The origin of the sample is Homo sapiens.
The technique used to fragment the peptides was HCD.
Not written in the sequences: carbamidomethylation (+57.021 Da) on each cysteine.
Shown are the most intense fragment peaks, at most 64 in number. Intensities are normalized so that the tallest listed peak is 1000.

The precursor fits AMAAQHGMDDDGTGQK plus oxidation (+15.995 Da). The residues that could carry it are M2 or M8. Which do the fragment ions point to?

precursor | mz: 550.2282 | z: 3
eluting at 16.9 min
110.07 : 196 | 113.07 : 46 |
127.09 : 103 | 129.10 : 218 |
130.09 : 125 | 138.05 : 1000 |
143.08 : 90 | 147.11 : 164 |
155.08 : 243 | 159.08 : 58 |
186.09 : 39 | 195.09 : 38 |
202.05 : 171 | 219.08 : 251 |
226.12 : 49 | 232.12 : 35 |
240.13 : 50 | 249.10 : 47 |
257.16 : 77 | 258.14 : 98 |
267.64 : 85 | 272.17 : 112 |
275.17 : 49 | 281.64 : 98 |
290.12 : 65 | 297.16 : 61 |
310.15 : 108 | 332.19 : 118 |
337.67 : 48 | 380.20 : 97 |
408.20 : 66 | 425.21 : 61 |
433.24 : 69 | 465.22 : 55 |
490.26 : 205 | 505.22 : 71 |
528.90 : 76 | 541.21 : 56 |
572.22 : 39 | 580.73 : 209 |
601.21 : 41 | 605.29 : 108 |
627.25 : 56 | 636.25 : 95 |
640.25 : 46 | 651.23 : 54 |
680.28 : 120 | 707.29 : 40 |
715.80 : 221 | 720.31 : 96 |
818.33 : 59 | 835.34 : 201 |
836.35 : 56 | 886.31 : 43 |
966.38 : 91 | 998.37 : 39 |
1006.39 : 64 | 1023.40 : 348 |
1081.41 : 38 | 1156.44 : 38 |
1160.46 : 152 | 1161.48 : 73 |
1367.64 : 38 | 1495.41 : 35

What is seen for b2+ at 219.08, y14++ at 715.80 and y10+ at 1023.40 fits M2 and does not fit M8. So it is M2: AM(ox)AAQHGMDDDGTGQK.

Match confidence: confident
Peak assignments: imm(H) = 110.07; y1-H2O+ = 129.10; y1-NH3+ = 130.09; int AA = 143.08; y1+ = 147.11; b2-CH4SO+ = 155.08; int GT = 159.08; int GQ = 186.09; int HG = 195.09; b2+ = 219.08; b3-CH4SO+ = 226.12; y2-H2O+ = 257.16; y2-NH3+ = 258.14; y2+ = 275.17; b3+ = 290.12; b4-CH4SO+ = 297.16; y3+ = 332.19; int AAQH = 408.20; b5-CH4SO+ = 425.21; y4+ = 433.24; y5+ = 490.26; prec-CH4SO+++ = 528.90; y11-NH3++ = 572.22; y11++ = 580.73; y6+ = 605.29; y12-NH3++ = 636.25; y13++ = 680.28; y14-NH3++ = 707.29; y14++ = 715.80; y7+ = 720.31; y8+ = 835.34; y9+ = 966.38; y10+ = 1023.40; y11+ = 1160.46